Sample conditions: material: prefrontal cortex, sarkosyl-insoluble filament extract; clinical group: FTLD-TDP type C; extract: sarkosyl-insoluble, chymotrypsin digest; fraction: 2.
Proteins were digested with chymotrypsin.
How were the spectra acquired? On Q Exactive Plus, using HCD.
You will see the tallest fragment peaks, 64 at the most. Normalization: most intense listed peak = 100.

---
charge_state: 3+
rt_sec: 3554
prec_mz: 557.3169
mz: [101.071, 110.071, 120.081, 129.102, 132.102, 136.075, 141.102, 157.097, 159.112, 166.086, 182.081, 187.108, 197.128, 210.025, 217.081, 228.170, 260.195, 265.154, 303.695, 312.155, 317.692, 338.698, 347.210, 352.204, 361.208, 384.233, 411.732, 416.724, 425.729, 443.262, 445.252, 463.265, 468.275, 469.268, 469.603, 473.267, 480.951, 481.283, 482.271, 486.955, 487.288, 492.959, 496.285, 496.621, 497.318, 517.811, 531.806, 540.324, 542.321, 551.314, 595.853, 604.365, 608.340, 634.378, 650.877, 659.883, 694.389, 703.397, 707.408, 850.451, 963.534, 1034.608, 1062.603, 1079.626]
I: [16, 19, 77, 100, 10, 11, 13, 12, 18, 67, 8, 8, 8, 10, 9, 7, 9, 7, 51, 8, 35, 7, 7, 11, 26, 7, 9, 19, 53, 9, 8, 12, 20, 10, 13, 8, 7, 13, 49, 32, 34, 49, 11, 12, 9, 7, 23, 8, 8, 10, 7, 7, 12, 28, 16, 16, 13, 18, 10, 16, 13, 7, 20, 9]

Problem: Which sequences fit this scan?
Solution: GVARIHSEIVKQSVF (confidence 99%)

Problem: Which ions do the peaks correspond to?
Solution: {"101.071": "imm. Q", "110.071": "imm. H", "120.081": "imm. F", "129.102": "a2", "157.097": "b2", "159.112": "internal-SV-CO", "166.086": "y1", "187.108": "internal-SV", "217.081": "internal-SE", "228.170": "internal-VK", "265.154": "y2", "317.692": "b6 2+", "352.204": "b7-H2O 2+", "361.208": "b7 2+", "384.233": "b4", "416.724": "b8-H2O 2+", "425.729": "b8 2+", "443.262": "internal-VKQS", "473.267": "b9-H2O 2+", "482.271": "b9 2+", "497.318": "b5", "531.806": "b10 2+", "551.314": "prec-H2O 3+", "595.853": "b11 2+", "608.340": "y5", "634.378": "b6", "650.877": "b12-H2O 2+", "659.883": "b12 2+", "694.389": "b13-H2O 2+", "703.397": "b13 2+", "707.408": "y6", "850.451": "b8", "963.534": "b9", "1034.608": "a10", "1062.603": "b10"}

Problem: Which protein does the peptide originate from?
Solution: Glycogen phosphorylase, brain form (PYGB, P11216), residues 455 to 469.

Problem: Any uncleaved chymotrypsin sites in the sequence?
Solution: Missed sites: 0.